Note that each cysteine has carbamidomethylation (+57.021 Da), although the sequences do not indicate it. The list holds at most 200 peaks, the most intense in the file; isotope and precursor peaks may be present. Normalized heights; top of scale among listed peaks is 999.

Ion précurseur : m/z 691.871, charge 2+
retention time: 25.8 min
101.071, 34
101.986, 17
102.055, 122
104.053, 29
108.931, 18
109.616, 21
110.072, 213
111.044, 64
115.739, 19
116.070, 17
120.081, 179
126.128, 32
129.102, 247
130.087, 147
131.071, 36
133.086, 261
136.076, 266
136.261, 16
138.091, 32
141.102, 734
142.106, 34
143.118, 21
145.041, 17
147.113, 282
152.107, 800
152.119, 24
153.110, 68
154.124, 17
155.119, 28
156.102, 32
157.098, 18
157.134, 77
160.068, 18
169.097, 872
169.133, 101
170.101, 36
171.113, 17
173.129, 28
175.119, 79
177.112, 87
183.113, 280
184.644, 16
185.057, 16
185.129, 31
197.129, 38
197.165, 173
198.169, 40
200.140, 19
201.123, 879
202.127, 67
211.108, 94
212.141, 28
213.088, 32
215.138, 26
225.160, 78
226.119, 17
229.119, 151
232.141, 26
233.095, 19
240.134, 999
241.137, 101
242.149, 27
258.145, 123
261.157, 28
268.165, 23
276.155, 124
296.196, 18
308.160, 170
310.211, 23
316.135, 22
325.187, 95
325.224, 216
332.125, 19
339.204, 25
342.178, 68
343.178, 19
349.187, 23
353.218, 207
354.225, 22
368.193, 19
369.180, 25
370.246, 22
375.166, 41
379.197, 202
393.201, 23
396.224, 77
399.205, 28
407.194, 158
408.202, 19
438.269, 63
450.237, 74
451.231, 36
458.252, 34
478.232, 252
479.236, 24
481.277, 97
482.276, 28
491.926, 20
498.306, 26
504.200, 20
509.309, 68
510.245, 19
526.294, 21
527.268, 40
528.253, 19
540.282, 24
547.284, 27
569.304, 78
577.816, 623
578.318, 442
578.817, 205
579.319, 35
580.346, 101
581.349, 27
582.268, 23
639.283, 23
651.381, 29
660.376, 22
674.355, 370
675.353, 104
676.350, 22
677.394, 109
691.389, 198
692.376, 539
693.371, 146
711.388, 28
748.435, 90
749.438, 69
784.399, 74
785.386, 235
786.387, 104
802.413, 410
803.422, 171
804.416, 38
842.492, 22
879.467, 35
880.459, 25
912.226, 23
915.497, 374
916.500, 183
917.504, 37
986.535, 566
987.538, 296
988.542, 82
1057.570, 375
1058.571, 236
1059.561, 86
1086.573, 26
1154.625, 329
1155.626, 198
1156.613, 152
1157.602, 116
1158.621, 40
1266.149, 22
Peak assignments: {"147.11": "y1", "276.16": "y2", "407.19": "y3", "478.23": "y4", "674.36": "y5", "802.41": "y6", "915.50": "y7", "458.25": "y7^2", "986.54": "y8", "1057.57": "y9", "1154.63": "y10", "577.82": "y10^2", "229.12": "b2", "129.10": "y1-H2O", "130.09": "y1-NH3", "258.15": "y2-H2O", "784.40": "y6-H2O", "785.39": "y6-NH3", "393.20": "y6-NH3^2", "569.30": "y10-NH3^2", "211.11": "b2-H2O", "308.16": "b3-H2O", "379.20": "b4-H2O", "450.24": "b5-H2O", "102.06": "a1", "201.12": "a2", "141.10": "internal PA-CO", "157.13": "internal AI-CO", "169.10": "internal PA", "169.13": "internal VP-CO", "185.13": "internal AI", "197.13": "internal VP", "240.13": "internal PAA", "242.15": "internal IQ", "268.17": "internal K(+68.03)A", "325.19": "internal QK(+68.03)", "332.13": "internal AME", "339.20": "internal VPAA", "353.22": "internal PAAI", "396.22": "internal QK(+68.03)A", "399.21": "internal K(+68.03)AM", "438.27": "internal IQK(+68.03)", "481.28": "internal PAAIQ", "509.31": "internal AIQK(+68.03)", "527.27": "internal QK(+68.03)AM", "677.39": "internal PAAIQK(+68.03)", "101.07": "immonium Q", "104.05": "immonium M", "142.11": "internal PA-CO+i", "170.10": "internal PA+i", "202.13": "a2+i", "241.14": "internal PAA+i", "354.23": "internal PAAI+i", "479.24": "y4+i", "482.28": "internal PAAIQ+i", "578.32": "y10^2+i", "578.82": "y10^2+2i", "579.32": "y10^2+3i", "675.35": "y5+i", "786.39": "y6-NH3+i", "803.42": "y6+i", "916.50": "y7+i", "917.50": "y7+2i", "987.54": "y8+i", "988.54": "y8+2i", "1058.57": "y9+i", "1155.63": "y10+i"}
Potential peptides: {"EVPAAIQK(+68.03)AMEK": 0.99}
Modified residues: crotonylation on K8 | Molecular formula: C61H103N15O19S | Calculated monoisotopic mass: 1381.7275 Da | Intensity explained: 68% | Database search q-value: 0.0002 | Source protein: Small ribosomal subunit protein uS5 (rpsE, P0A7W3) | Protein's organism: Escherichia coli | Neutral mass: 1381.727 Da

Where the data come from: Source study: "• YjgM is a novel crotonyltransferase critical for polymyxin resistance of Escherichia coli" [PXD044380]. The sample analysed here came from Escherichia coli. Recorded for this sample: material: whole-cell protein; genotype: wild type; extract: crotonyl-lysine peptide enrichment. Digestion enzyme: trypsin. Acquired on Q Exactive with HCD.